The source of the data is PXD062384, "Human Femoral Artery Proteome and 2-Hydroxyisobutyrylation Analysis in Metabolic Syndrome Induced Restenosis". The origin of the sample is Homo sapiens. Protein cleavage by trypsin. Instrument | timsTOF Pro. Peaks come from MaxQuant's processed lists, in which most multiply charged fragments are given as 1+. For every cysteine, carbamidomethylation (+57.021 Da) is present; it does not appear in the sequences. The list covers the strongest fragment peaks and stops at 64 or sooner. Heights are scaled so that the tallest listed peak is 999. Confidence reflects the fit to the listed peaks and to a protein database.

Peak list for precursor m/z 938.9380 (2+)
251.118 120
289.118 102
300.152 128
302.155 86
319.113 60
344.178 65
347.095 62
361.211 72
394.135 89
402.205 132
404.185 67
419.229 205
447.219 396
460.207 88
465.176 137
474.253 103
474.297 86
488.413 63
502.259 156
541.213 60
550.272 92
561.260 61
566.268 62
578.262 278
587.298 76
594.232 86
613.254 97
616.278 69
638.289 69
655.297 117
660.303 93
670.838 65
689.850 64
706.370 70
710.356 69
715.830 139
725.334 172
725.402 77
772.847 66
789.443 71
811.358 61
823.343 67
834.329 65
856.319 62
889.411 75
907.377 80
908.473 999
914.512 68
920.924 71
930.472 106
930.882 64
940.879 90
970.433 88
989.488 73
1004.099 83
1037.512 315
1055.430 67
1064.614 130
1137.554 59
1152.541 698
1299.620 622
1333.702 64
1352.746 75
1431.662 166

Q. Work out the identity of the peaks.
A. 361.211: y_3 +DVK, 474.297: y_4 +L, 908.473: y_8, 1037.512: y_9 +E, 1152.541: y_10 +D, 1299.620: y_11 +F, 715.830: y_12^2+ +M, 300.152: b_3 +ADI, 447.219: b_4 +F, 578.262: b_5 +M, 725.334: b_6 +F, 344.178: y_3-NH3, 706.370: y_6-H2O, 419.229: a_4, 550.272: a_5, 541.213: internal FMFD

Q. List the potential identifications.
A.
  ADIFMFDEPSSYLDVK	very strong